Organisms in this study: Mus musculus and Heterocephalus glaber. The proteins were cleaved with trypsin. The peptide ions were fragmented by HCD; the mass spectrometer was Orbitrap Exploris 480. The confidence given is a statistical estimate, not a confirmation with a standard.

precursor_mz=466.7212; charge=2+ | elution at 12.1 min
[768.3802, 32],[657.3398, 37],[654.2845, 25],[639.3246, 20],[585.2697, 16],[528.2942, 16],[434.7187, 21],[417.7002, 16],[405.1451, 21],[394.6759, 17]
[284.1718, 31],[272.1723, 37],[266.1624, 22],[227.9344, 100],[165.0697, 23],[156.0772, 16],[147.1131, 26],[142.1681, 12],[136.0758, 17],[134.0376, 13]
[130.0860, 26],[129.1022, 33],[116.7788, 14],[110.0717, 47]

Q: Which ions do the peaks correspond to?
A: y1 147.11; y2 284.17; y4 528.29; y5 657.34; b3 405.15; y1-18 129.10; y1-17 130.09; y2-18 266.16; y5-18 639.32; b5-64 585.27; p-64(2+) 434.72; immonium H 110.07

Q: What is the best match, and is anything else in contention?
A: M(+15.99)QEMLHK (99%)

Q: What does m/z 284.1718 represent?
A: m/z 284.1718 is identified as y2, representing the last 2 residues (HK), charge 1+.

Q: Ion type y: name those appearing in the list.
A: y1, y2, y4 and y5.